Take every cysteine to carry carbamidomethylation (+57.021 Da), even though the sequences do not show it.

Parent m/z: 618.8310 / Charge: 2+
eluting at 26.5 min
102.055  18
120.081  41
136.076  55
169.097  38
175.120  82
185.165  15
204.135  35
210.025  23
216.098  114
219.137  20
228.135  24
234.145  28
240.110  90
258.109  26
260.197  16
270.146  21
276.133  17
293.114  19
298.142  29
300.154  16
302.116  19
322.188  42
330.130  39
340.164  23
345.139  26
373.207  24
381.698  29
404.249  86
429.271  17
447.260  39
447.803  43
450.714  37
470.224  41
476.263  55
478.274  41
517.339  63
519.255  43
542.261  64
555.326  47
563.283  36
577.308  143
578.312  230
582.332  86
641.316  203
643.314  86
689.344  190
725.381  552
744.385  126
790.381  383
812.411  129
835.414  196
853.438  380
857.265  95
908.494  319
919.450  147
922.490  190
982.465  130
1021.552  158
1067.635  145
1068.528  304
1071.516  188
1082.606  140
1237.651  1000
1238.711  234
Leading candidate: TNVGGYQLGLSK
Est. probability: 0.90
Lower-ranked matches: n/a
Formula: C54H89N15O18
Theoretical neutral mass: 1235.6510 Da
Bonds covered: 5 of 11
Neutral mass: 1235.647 Da
Residues whose order the peaks leave open: T1-N2, G4-Q7, G9-L10, S11-K12
Identified fragments: 136.076 immonium Y | 216.098 b2 | 234.145 y2 | 298.142 b3-NH3 | 404.249 y4 | 517.339 y5 | 922.490 y9 | 1021.552 y10

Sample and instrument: The sample was sourced from Chlamydomonas reinhardtii. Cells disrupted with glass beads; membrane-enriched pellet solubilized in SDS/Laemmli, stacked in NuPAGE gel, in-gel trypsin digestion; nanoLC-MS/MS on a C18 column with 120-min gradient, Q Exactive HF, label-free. Experimental condition: material: cells, membrane-enriched pellet; treatment: control (UV-B blocked); time: 16 h; medium: High Salt Medium. The protease here was trypsin. The mass spectrometer was Q Exactive HF.